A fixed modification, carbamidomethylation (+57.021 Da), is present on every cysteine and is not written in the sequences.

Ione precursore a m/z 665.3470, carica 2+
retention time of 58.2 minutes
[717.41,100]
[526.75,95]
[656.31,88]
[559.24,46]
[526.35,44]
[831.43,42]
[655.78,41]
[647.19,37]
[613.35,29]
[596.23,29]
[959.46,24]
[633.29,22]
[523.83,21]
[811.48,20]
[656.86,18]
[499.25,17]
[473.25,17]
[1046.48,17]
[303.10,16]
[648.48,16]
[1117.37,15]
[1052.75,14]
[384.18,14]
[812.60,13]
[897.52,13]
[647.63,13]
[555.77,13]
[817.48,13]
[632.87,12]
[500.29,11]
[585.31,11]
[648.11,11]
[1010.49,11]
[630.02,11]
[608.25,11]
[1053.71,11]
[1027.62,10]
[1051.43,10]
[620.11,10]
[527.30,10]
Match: LVASGANPM(ox)GLQR - 99%
Mods: oxidation on M9
Elemental formula: C55H96N18O18S
Theoretical neutral mass: 1328.6871 Da
Error: -5.7 ppm
Matched intensity: 49%
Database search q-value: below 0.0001
Residues the ladder does not order: L1-V2, G5-A6, P8-M9, G10-L11, Q12-R13
Fragment annotation:
303.10  y2
473.25  y4
499.25  b6
523.83  y10 2+
559.24  y11 2+
585.31  a7
596.23  b7-NH3
613.35  b7
656.31  precursor-H2O 2+
717.41  y6
831.43  y7
959.46  y9
1010.49  b11-NH3
1027.62  b11
1046.48  y10

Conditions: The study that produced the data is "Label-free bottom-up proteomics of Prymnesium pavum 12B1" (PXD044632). Taxon: Prymnesium parvum. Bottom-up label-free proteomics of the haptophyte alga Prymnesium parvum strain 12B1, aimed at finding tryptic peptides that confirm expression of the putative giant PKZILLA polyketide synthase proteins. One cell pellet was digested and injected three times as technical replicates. Recorded for this sample: strain: 12B1; material: lyophilized cell pellet; extract: tryptic peptides (urea/SDS lysate). Protease: trypsin. Acquisition details: instrument Orbitrap Fusion, fragmentation CID. Low-resolution MS/MS; allow 0.5 m/z on fragment masses.